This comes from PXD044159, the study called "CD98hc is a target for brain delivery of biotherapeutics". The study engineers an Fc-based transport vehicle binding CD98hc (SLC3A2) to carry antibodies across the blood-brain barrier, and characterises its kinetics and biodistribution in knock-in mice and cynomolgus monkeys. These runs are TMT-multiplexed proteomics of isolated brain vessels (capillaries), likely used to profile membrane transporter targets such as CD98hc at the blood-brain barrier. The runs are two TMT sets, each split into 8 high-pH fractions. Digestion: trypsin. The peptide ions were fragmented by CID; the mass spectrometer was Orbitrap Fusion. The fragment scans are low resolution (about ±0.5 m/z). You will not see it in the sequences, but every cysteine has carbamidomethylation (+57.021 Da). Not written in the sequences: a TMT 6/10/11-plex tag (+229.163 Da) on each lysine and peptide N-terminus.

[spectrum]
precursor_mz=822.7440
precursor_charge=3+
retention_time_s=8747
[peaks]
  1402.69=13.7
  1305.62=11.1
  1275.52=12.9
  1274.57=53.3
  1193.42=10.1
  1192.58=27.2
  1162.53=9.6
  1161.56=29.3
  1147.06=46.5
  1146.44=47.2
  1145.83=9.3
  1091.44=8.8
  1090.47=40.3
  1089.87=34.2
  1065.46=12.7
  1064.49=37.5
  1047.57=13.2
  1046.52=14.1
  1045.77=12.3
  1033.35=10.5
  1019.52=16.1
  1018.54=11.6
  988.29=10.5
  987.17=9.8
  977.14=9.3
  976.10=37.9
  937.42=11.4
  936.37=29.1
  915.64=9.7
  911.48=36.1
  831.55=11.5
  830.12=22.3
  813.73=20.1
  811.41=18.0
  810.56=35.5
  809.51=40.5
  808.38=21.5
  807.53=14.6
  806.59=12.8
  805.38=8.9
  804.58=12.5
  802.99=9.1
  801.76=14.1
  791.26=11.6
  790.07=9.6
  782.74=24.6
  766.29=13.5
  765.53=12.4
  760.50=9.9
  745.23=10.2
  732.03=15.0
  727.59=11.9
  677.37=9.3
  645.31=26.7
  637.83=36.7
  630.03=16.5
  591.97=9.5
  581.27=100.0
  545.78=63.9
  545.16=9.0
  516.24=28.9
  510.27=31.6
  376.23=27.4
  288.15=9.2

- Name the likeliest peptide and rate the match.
  DSCVQEAAALQQQYEDILR (confidence 0.99)

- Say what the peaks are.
  y2 +LR (288.15), y4 +DI (516.24), y5 +E (645.31), y6 +Y (808.38), y7 +Q (936.37), y8 +Q (1064.49), y9 +Q (1192.58), y10 +L (1305.62), b7 (1019.52), b7^2 (510.27), b8 +A (1090.47), b8^2 (545.78), b9 +A (1161.56), b9^2 (581.27), b10 +L (1274.57), b10^2 (637.83), b11 +Q (1402.69), b12^2 +Q (766.29), b13^2 +Q (830.12), b14^2 +Y (911.48), b15^2 +E (976.10), b16^2 +D (1033.35), b17^2 +I (1089.87), b18^2 +L (1146.44), y8-18 (1046.52), y7 isotope (937.42), y8 isotope (1065.46), b8 isotope (1091.44), b9 isotope (1162.53), y9 isotope (1193.42), b10 isotope (1275.52)

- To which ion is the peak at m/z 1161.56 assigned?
  m/z 1161.56 is b9: the first 9 residues (DSCVQEAAA), charge 1+.

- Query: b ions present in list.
  b7, b8, b9, b10, b11, b12, b13, b14, b15, b16, b17 and b18.